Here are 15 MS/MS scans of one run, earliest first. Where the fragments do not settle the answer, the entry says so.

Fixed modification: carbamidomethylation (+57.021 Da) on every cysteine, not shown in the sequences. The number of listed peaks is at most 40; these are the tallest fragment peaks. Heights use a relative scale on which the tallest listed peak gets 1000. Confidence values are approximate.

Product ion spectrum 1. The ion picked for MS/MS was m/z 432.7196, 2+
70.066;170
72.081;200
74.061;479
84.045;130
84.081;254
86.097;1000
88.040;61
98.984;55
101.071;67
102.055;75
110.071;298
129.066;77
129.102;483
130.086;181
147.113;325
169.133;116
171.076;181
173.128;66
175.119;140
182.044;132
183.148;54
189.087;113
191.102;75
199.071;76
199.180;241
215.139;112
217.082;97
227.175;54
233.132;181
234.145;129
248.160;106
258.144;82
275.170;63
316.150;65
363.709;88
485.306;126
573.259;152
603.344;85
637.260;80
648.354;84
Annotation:
y1: 147.113
y2: 234.145
y6: 648.354
b2: 217.082
y1-H2O: 129.102
y1-NH3: 130.086
y4-NH3^2: 215.139
b2-H2O: 199.071
a1: 74.061
a2: 189.087
int. SDL: 316.150
imm(V): 72.081
imm(K-NH3): 84.081
imm(L/I): 86.097
imm(D): 88.040
Proposed peptides:
1. TDSDLVSK, 90%
Molecular formula: C35H61N9O16
Share of listed intensity explained: 56%
Protein's organism: Danio rerio

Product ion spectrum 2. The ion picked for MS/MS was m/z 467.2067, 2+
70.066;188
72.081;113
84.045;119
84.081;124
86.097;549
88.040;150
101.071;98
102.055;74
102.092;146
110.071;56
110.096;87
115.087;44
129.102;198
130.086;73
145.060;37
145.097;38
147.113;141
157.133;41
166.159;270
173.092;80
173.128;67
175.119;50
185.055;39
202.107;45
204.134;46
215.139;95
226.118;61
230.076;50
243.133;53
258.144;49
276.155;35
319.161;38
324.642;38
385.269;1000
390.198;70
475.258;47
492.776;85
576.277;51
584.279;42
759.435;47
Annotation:
y1: 147.113
y2: 276.155
y3: 390.198
y4: 576.277
b2: 230.076
y1-H2O: 129.102
y1-NH3: 130.086
y2-H2O: 258.144
a1: 88.040
imm(E-H2O): 84.045
imm(K-NH3): 84.081
imm(Q): 101.071
imm(E): 102.055
Proposed peptides:
1. DNQWNEK, 90%
Molecular formula: C39H56N12O15
Share of listed intensity explained: 27%
Protein's organism: Danio rerio

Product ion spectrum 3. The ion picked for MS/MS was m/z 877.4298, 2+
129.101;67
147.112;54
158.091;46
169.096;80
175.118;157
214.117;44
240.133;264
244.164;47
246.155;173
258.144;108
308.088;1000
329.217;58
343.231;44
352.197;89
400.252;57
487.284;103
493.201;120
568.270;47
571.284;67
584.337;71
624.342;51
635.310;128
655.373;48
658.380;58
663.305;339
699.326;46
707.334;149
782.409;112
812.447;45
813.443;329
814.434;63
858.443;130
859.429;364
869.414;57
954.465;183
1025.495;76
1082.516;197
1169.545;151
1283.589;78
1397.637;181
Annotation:
y1: 147.112
y3: 343.231
y4: 400.252
y5: 487.284
y6: 624.342
y8: 782.409
y10: 954.465
y11: 1025.495
y12: 1082.516
y13: 1169.545
y14: 1283.589
y15: 1397.637
y15^2: 699.326
b3: 258.144
y1-H2O: 129.101
b2-H2O: 169.096
b3-H2O: 240.133
b6-NH3: 568.270
Proposed peptides:
1. VSAVNNSGAGDASHSGPVK, 99%
Molecular formula: C71H116N24O28
Share of listed intensity explained: 35%
Protein's organism: Danio rerio

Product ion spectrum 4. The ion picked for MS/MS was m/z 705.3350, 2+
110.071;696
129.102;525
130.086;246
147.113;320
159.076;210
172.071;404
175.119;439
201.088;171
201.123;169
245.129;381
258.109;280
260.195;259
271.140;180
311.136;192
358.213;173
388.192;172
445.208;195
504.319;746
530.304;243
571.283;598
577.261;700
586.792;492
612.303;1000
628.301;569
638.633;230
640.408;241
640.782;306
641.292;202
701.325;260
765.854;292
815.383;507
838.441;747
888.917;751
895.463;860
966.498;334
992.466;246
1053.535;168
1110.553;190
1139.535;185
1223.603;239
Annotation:
y1: 147.113
y11: 992.466
y12: 1139.535
b2: 172.071
b3: 271.140
y1-H2O: 129.102
y1-NH3: 130.086
Proposed peptides:
1. GNVFSSGGSPASTNK, 90%
Molecular formula: C58H92N18O23
Share of listed intensity explained: 14%
Protein's organism: Danio rerio

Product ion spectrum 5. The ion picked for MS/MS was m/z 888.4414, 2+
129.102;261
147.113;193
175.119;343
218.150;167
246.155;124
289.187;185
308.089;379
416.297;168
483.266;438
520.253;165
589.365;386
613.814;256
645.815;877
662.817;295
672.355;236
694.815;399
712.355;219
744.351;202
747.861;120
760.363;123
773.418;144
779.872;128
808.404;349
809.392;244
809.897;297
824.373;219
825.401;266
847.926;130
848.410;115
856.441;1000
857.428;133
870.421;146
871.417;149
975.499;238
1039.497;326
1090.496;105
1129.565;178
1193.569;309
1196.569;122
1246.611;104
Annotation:
y1: 147.113
y2: 218.150
y3: 289.187
y11^2: 672.355
b11^2: 694.815
b12^2: 744.351
b13^2: 779.872
y1-H2O: 129.102
b10-CH4SO: 1196.569
precursor-CH4SO^2: 856.441
Proposed peptides:
1. VM(+15.99)ADIREHYEQVAAK, 90%
Molecular formula: C76H122N22O25S
Share of listed intensity explained: 28%
Protein's organism: Danio rerio

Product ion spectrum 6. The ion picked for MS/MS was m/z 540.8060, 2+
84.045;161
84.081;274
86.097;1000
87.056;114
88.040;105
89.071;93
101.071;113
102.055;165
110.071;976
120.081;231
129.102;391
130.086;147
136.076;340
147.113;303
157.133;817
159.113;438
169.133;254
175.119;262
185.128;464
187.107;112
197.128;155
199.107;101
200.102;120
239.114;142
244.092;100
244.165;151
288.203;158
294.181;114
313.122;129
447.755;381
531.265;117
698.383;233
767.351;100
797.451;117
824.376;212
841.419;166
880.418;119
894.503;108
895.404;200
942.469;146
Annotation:
y1: 147.113
y6: 698.383
y7: 797.451
y8: 894.503
y8^2: 447.755
b2: 187.107
y1-H2O: 129.102
y1-NH3: 130.086
a2: 159.113
imm(K-NH3): 84.081
imm(L/I): 86.097
imm(D): 88.040
imm(H): 110.071
Proposed peptides:
1. SVPVDIHVSK, 90%
Molecular formula: C48H81N13O15
Share of listed intensity explained: 47%
Protein's organism: Danio rerio

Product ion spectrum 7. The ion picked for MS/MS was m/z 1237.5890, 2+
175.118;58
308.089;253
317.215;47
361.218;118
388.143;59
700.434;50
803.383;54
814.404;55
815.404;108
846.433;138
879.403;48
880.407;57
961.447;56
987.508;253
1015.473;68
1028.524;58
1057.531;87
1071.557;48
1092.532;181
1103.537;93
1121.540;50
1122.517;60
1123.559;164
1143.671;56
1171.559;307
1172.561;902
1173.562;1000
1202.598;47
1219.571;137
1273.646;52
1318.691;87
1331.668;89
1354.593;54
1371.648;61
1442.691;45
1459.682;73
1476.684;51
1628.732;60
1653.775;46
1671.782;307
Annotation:
y3: 317.215
y9: 846.433
y10: 961.447
y12: 1103.537
y13: 1202.598
y14: 1273.646
y16: 1459.682
y18: 1671.782
b4: 388.143
b8: 803.383
b10: 1015.473
b14: 1371.648
b15: 1442.691
b17: 1628.732
y18-H2O: 1653.775
y23-H2O^2: 1092.532
y24-NH3^2: 1121.540
b14-NH3: 1354.593
Proposed peptides:
1. TNGDVSTKPDGEAVAADGNGTAEVAK, 90%
Molecular formula: C100H164N30O43
Share of listed intensity explained: 27%
Protein's organism: Danio rerio

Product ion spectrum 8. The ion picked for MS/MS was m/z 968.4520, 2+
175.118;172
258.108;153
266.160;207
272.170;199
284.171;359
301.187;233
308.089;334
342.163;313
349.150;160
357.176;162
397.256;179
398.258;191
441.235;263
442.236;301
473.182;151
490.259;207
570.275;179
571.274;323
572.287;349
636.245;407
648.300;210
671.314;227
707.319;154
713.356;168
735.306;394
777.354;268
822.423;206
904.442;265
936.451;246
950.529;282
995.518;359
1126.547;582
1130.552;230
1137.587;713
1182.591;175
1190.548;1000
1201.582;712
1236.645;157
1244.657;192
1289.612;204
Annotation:
y1: 175.118
y6: 777.354
y10: 1201.582
b4: 473.182
b5: 636.245
b6: 735.306
y6-CH4SO: 713.356
y10-CH4SO: 1137.587
b6-CH4SO: 671.314
b10-H2O^2: 571.274
a6: 707.319
precursor-CH4SO^2: 936.451
Proposed peptides:
1. TM(+15.99)SHYVPVLDTPEM(+15.99)QR, 90%
Molecular formula: C82H130N22O28S2
Share of listed intensity explained: 34%
Protein's organism: Danio rerio
Probable second peptide in the scan: AAVDAGYVPNDM(+15.99)QVGQTGK, 2+, precursor 968.96. Ions: b4 357.176, y5 490.259, b7 648.300, y11 1190.548, y12 1289.612

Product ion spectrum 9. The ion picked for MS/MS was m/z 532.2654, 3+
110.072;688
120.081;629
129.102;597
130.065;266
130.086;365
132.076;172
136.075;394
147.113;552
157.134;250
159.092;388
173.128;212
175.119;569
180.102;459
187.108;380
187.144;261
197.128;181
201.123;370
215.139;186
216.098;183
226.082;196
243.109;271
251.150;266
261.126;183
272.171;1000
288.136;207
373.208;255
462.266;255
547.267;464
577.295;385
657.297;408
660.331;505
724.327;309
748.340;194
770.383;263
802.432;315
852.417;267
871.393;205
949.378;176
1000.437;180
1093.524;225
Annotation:
y1: 147.113
y10: 1093.524
y10^2: 547.267
b2: 215.139
y1-H2O: 129.102
y1-NH3: 130.086
b2-H2O: 197.128
a2: 187.144
imm(H): 110.072
imm(W): 159.092
Proposed peptides:
1. LTWTPGDEHNSPIK, 60%

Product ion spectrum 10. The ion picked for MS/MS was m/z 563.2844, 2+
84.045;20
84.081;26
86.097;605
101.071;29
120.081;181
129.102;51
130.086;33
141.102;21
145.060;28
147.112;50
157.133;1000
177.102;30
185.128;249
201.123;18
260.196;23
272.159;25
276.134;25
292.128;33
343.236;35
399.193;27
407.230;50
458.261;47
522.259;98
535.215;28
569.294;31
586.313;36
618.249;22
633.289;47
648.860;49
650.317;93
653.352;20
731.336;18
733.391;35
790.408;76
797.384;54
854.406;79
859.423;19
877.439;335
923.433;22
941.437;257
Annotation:
y1: 147.112
y2: 260.196
y3: 407.230
y4: 522.259
y5: 650.317
y6: 797.384
y6^2: 399.193
y7: 854.406
y8: 941.437
b2: 185.128
b3: 272.159
y1-H2O: 129.102
y1-NH3: 130.086
y4-CH4SO: 458.261
y5-NH3: 633.289
y6-CH4SO: 733.391
y7-CH4SO: 790.408
y8-CH4SO: 877.439
y8-H2O: 923.433
a2: 157.133
int. SG: 145.060
int. IS: 201.123
int. FQ: 276.134
int. SGF: 292.128
imm(Q-NH3): 84.045
imm(K-NH3): 84.081
imm(L/I): 86.097
imm(Q): 101.071
imm(F): 120.081
Proposed peptides:
1. AISGFQDM(+15.99)LK, 99%
Molecular formula: C49H80N12O16S
Share of listed intensity explained: 92%
Protein's organism: Danio rerio

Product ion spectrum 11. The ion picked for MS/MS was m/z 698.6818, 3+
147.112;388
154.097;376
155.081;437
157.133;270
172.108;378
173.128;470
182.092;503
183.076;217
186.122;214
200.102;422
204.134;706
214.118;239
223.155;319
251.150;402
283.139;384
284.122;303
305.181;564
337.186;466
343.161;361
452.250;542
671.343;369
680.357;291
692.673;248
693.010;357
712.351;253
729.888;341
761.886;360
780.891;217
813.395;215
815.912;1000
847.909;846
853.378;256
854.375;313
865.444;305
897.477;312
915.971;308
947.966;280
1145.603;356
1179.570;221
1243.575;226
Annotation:
y1: 147.112
y2: 204.134
y3: 305.181
y4: 452.250
y6: 680.357
y13^2: 712.351
y14^2: 761.886
y16^2: 847.909
y18^2: 947.966
b2: 200.102
y2-H2O: 186.122
y14-CH4SO^2: 729.888
y16-CH4SO^2: 815.912
y18-CH4SO^2: 915.971
b2-H2O: 182.092
b2-NH3: 183.076
b3-H2O: 283.139
b3-NH3: 284.122
a2: 172.108
precursor-H2O^3: 692.673
precursor-NH3^3: 693.010
int. PG: 155.081
int. VN: 214.118
Proposed peptides:
1. QATVGDVNTARPGM(+15.99)LDFTGK, 90%
Molecular formula: C88H144N26O31S
Share of listed intensity explained: 64%
Protein's organism: Danio rerio

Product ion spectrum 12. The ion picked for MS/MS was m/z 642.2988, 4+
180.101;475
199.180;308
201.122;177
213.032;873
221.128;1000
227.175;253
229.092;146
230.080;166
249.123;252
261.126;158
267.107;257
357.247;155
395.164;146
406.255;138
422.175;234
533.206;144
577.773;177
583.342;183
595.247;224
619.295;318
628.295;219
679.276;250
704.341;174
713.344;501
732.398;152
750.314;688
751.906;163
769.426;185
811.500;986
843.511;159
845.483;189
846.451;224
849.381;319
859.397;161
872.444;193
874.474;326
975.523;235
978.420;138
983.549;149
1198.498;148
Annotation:
y3: 422.175
y5: 679.276
y6: 750.314
y7: 849.381
y8: 978.420
y10: 1198.498
b2: 249.123
b10^2: 577.773
b11^2: 628.295
b13^2: 713.344
b15^2: 859.397
y2-H2O: 267.107
y4-NH3: 533.206
b11-H2O^2: 619.295
b13-H2O^2: 704.341
a2: 221.128
int. EQH: 395.164
Proposed peptides:
1. TFFAHQHLGDTLGYEVAEQHEH, 90%
Molecular formula: C115H160N32O36
Share of listed intensity explained: 45%
Protein's organism: Danio rerio

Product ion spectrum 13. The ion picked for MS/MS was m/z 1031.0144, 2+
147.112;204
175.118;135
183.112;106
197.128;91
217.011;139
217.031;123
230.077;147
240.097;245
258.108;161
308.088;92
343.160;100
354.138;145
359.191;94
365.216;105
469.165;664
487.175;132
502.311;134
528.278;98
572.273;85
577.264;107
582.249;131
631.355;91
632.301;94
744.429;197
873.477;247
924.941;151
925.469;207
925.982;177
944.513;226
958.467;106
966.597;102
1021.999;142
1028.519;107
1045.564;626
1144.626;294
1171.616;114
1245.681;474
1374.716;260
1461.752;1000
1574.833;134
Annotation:
y1: 147.112
y4: 502.311
y5: 631.355
y6: 744.429
y7: 873.477
y8: 944.513
y9: 1045.564
y10: 1144.626
y11: 1245.681
y12: 1374.716
y13: 1461.752
y14: 1574.833
b2: 258.108
b4: 487.175
y9-NH3: 1028.519
b2-H2O: 240.097
b3-H2O: 354.138
b4-H2O: 469.165
b5-H2O: 582.249
precursor-H2O^2: 1021.999
int. ND: 230.077
int. NDI: 343.160
Proposed peptides:
1. EQNDISETVTAELEQARK, 90%
Molecular formula: C84H141N25O35
Share of listed intensity explained: 73%
Protein's organism: Danio rerio

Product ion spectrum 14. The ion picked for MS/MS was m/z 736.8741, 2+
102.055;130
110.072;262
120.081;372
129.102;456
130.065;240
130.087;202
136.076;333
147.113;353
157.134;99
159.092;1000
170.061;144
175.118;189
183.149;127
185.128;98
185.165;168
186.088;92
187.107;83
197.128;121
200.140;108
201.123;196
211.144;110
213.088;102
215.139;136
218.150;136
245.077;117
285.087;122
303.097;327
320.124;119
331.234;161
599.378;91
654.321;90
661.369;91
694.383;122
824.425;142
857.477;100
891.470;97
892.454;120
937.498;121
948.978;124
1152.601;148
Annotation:
y1: 147.113
y2: 218.150
y3: 331.234
y1-H2O: 129.102
y1-NH3: 130.087
y2-H2O: 200.140
y2-NH3: 201.123
imm(W): 159.092
Proposed peptides:
1. WDDNGNDIIVLAK, 90%
Molecular formula: C65H101N17O22
Share of listed intensity explained: 36%
Protein's organism: Danio rerio

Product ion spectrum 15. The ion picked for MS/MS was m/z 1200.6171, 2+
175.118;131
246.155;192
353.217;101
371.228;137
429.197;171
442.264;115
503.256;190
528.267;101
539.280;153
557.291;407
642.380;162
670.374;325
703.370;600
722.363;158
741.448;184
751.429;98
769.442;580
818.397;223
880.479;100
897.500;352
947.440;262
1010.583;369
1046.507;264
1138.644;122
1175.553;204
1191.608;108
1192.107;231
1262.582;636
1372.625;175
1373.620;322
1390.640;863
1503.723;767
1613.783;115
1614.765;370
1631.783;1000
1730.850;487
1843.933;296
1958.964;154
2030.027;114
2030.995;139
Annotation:
y1: 175.118
y2: 246.155
y4: 503.256
y6: 703.370
y7: 818.397
y8: 947.440
y9: 1046.507
y10: 1175.553
y11: 1262.582
y12: 1390.640
y13: 1503.723
y14: 1631.783
y15: 1730.850
y16: 1843.933
y17: 1958.964
b3: 371.228
b4: 442.264
b5: 557.291
b6: 670.374
b7: 769.442
b8: 897.500
b9: 1010.583
b10: 1138.644
y12-H2O: 1372.625
y12-NH3: 1373.620
y14-H2O: 1613.783
y14-NH3: 1614.765
b3-H2O: 353.217
b5-H2O: 539.280
b7-H2O: 751.429
b8-NH3: 880.479
a6: 642.380
a7: 741.448
precursor-H2O^2: 1191.608
precursor-NH3^2: 1192.107
int. LEAD: 429.197
Proposed peptides:
1. KLEADLVQIQSEVEDTVQEAR, 99%
Molecular formula: C101H170N28O39
Share of listed intensity explained: 96%

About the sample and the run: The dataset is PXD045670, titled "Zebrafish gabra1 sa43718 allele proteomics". The analysed material came from Danio rerio. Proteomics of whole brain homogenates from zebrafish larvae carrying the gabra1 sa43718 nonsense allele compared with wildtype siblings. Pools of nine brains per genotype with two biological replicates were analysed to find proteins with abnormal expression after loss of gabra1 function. Sample conditions: material: whole brain homogenate. The protein sample was treated with trypsin for digestion. Run on Q Exactive.